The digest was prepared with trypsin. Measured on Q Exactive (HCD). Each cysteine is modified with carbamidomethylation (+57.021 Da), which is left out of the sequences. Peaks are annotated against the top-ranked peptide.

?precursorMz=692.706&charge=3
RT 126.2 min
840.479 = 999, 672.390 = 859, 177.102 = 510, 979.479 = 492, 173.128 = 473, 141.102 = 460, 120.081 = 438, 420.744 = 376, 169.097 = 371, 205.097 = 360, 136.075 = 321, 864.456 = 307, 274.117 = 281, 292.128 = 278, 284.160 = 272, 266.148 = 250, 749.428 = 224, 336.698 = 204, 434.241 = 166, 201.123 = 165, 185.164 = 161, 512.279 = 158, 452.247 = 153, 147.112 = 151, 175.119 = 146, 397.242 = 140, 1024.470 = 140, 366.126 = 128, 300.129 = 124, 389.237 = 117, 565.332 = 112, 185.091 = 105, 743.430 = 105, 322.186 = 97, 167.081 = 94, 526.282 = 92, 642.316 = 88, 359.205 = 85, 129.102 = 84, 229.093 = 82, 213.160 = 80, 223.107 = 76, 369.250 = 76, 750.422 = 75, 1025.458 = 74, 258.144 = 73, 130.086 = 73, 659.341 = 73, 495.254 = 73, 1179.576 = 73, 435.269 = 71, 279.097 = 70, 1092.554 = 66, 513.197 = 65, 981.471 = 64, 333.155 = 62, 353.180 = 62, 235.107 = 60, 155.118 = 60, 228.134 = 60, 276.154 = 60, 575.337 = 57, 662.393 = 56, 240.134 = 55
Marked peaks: 120.08 = Imm-F | 129.10 = y1-H2O+ | 130.09 = y1-NH3+ | 136.08 = Imm-Y | 147.11 = y1+ | 185.16 = a2+ | 213.16 = b2+ | 258.14 = y2-H2O+ | 266.15 = int(PAP) | 276.15 = y2+ | 284.16 = int(PSV) | 300.13 = int(NNA) | 333.16 = int(NAF) | 336.70 = y6++ | 353.18 = int(PAPS) | 366.13 = int(SYD) | 389.24 = y3+ | 397.24 = int(PSVI) | 420.74 = y8++ | 452.25 = int(PAPSV) | 495.25 = b5-NH3+ | 512.28 = b5+ | 513.20 = int(FSYD) | 526.28 = int(PSVIE) | 565.33 = int(PAPSVI) | 575.34 = y5+ | 642.32 = b6-NH3+ | 672.39 = y6+ | 743.43 = y7+ | 840.48 = y8+ | 1024.47 = b9+
Best match: VLNNAFSYDLVPAPSVIEK
Match probability: 0.99
Modifications: none
Chemical formula: C96H150N22O29
Calculated mass: 2075.0939 Da
Intensity explained: 52%
Backbone bonds with an ion: 10 of 18
Protein match: Cytochrome c oxidase subunit 6, mitochondrial (DASC09_018970, A0AAV5QIE4)
Location: 65-83